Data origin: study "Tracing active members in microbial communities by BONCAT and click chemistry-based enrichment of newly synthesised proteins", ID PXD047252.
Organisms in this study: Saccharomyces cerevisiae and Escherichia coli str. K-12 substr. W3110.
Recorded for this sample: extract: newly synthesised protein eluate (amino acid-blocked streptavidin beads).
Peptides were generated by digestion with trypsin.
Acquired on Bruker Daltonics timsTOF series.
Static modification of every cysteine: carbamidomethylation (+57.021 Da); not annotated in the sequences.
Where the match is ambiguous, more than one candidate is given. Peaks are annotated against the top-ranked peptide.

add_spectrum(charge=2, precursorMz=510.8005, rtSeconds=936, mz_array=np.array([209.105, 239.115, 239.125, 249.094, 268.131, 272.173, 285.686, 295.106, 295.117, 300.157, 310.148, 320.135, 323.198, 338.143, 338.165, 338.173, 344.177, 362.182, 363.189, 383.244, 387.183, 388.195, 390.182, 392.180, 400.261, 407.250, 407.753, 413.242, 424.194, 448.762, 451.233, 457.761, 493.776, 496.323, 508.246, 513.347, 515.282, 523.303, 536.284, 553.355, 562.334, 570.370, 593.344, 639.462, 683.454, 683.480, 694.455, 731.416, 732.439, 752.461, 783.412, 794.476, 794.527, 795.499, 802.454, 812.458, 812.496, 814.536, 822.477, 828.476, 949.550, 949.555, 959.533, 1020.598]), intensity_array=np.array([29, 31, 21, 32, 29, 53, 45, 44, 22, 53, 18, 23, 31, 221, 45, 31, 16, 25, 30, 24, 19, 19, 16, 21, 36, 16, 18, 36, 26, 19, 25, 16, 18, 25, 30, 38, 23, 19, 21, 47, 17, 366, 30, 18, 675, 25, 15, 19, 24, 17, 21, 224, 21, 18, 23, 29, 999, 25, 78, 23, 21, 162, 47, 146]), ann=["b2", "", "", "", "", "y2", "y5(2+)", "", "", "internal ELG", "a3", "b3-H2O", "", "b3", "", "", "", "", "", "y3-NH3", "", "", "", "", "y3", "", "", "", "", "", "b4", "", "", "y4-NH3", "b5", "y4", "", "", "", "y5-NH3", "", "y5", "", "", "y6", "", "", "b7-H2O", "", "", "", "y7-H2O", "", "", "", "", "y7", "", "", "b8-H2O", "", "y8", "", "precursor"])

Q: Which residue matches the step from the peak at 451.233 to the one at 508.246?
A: The peaks are 57.013 apart, matching glycine (G) with residue mass 57.021.

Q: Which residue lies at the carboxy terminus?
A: R = arginine.

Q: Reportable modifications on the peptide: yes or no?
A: No, none.

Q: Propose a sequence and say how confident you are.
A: AHELGLKPR
How sure: confident, 99%

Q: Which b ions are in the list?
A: b2, b3, b4 and b5.

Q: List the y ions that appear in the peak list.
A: y2, y3, y4, y5, y6, y7 and y8.

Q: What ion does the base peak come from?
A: It is y7 at m/z 812.496: the last 7 residues (ELGLKPR), charge 1+.

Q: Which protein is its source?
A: 3-ketoacyl-CoA thiolase (fadA, Q8X8J4, Escherichia coli), residues 256 to 264.